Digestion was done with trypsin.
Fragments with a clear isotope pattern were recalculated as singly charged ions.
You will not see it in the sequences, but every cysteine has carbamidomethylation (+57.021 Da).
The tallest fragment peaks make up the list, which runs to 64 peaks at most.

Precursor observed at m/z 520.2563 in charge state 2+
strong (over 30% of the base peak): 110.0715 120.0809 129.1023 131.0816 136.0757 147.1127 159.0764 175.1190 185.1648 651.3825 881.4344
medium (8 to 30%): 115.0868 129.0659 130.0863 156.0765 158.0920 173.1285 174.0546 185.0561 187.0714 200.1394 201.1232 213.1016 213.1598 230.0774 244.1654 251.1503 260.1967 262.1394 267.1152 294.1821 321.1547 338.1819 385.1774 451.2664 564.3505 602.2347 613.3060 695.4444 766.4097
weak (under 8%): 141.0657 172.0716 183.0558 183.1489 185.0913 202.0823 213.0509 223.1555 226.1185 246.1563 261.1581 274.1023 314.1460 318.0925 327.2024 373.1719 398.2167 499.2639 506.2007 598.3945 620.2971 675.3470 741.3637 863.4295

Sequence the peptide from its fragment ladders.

Precursor m/z 520.2563 at 2+ works out to 1038.498 Da neutral mass.

y-ion series, C-terminus onward, starting at 19.018 (water plus a proton):
y1 175.1190: +156.1012 = R
y2 338.1819: +163.0629 = Y
y3 451.2664: +113.0845 = L/I
y4 564.3505: +113.0841 = L/I
y5 651.3825: +87.0320 = S
y6 766.4097: +115.0272 = D
y7 881.4344: +115.0247 = D
Remainder from the last y ion to MH+: 158.07 = possibly A + S, or G + T

The b ions, taken from the N-terminus, build up from a proton (1.007):
b2 159.0764: +158.0691 = possibly A + S, or G + T
b3 274.1023: +115.0259 = D

Reading, N- to C-terminus: [158.0691]DDSLLYR (unresolved stretches are given as masses). L is written for L/I.

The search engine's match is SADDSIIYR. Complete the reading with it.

SA weighs 158.069, for the gap of 158.0691.
The peptide's calculated mass is 1038.498 Da.

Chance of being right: 0.99
Assigned peaks: 131.0816 -> a2, 159.0764 -> b2, 175.1190 -> y1, 881.4344 -> y7, 651.3825 -> y5, 136.0757 -> immonium Y, 766.4097 -> y6, 451.2664 -> y3, 173.1285 -> int SI-CO, 321.1547 -> y2-NH3, 338.1819 -> y2, 564.3505 -> y4, 187.0714 -> int AD, 201.1232 -> int SI, 158.0920 -> y1-NH3, 863.4295 -> y7-H2O, 141.0657 -> b2-H2O, 274.1023 -> b3, 318.0925 -> int DDS